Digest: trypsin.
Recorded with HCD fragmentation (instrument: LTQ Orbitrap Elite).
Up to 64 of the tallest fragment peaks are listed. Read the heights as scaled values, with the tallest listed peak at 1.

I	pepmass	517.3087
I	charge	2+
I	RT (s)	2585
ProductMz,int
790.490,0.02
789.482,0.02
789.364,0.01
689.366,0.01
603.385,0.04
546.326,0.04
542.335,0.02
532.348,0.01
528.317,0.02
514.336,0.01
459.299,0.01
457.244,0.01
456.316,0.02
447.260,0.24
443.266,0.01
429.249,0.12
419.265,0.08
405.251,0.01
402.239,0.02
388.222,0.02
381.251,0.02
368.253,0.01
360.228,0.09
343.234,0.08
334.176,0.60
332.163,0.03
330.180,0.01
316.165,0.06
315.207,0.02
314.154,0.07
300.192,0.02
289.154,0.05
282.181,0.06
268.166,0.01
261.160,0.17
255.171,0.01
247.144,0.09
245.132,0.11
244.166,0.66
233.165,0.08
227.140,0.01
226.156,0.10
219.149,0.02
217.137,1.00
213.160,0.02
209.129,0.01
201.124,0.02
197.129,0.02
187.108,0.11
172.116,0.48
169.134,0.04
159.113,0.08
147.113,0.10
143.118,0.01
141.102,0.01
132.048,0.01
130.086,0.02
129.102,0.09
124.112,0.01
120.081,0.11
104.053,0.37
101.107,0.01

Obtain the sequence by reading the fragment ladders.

The neutral mass calculated from the precursor m/z 517.3087 and charge 2+ is 1032.603 Da.

From a start of water plus a proton (19.018), the y ions read from the C-terminal end:
y1 147.113: +128.095 = K
y2 244.166: +97.053 = P
y3 343.234: +99.068 = V
y4 456.316: +113.082 = L/I
y5 603.385: +147.069 = F
y? 789.482: +186.097 = possibly W, or S + V (order not shown)
From the end of the y ladder to the whole peptide (MH+): 244.13 = possibly F + P, or L/I + M (order not shown)

b fragments, read from the N-terminus, starting with one proton (1.007):
b2 245.132: +244.125 = possibly F + P, or L/I + M (order not shown)
b3 332.163: +87.031 = S

Given the precursor mass, the b ion at 332.163 and the y ion at 603.385 break bonds that are 99.07 apart: V

The steps fix [244.125 Da]SVFLVPK, where a mass stands for residues that they leave open. Any L could be I.

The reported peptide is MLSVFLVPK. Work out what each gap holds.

ML accounts for the 244.125 gap (calc. 244.125).
The peptide's calculated mass is 1032.604 Da.

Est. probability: 0.99
Annotated peaks:
101.107: imm K
104.053: imm M
120.081: imm F
129.102: y(1)-H2O
130.086: y(1)-NH3
147.113: y(1)
159.113: SV-CO internal
169.134: VP-CO internal
187.108: SV internal
197.129: VP internal
201.124: LS internal
213.160: LV internal
217.137: a(2)
219.149: VF-CO internal
226.156: y(2)-H2O
227.140: y(2)-NH3
233.165: FL-CO internal
244.166: y(2)
245.132: b(2)
247.144: VF internal
261.160: FL internal
282.181: LSV-H2O internal
300.192: LSV internal
314.154: b(3)-H2O
316.165: SVF-H2O internal
332.163: b(3)
334.176: SVF internal
343.234: y(3)
360.228: VFL internal
447.260: LSVF internal
456.316: y(4)
459.299: VFLV internal
603.385: y(5)
789.482: y(7)
790.490: y(7)+i